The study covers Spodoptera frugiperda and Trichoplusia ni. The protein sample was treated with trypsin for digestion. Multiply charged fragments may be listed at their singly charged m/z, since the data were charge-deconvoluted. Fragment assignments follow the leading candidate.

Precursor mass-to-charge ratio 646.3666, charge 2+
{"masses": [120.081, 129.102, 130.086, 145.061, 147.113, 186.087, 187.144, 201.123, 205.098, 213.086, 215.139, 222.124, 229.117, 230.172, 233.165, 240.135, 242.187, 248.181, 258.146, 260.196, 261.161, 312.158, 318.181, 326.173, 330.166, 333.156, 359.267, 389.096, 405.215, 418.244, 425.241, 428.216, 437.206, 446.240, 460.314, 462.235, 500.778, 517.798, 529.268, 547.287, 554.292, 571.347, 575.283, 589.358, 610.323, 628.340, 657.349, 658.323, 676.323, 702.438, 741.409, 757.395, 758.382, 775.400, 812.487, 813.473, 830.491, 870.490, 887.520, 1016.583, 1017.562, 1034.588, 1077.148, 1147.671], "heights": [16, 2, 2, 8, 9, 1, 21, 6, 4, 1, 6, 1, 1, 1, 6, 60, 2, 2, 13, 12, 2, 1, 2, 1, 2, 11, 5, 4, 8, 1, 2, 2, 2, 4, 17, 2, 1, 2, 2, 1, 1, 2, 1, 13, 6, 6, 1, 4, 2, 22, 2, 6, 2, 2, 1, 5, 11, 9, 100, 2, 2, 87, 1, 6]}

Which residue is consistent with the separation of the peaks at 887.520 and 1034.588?
Observed 147.068, residue mass 147.068, matched to phenylalanine (F).

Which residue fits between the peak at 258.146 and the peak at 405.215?
Difference 147.069, in line with phenylalanine (F) (residue mass 147.068).

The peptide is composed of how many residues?
Number of residues: 11.

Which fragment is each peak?
imm(F): 120.081
y1-H2O: 129.102
y1-NH3: 130.086
b1: 145.061
y1: 147.113
internal GQ: 186.087
internal TV: 201.123
internal FG: 205.098
internal IF-CO: 233.165
b2-H2O: 240.135
y2-H2O: 242.187
b2: 258.146
y2: 260.196
internal IF: 261.161
internal ETV-H2O: 312.158
internal IFG: 318.181
internal ETV: 330.166
internal FGQ: 333.156
y3: 359.267
b3: 405.215
internal GQLE: 428.216
internal IFGQ: 446.240
y4: 460.314
b4: 462.235
y9++: 517.798
y5-H2O: 571.347
y5: 589.358
y6: 702.438
y7-H2O: 812.487
y7-NH3: 813.473
y7: 830.491
y8-NH3: 870.490
y8: 887.520
y9-H2O: 1016.583
y9-NH3: 1017.562
y9: 1034.588
y10: 1147.671

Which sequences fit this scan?
[Carbamyl]-TIFGQLETVLK
Certainty: 85%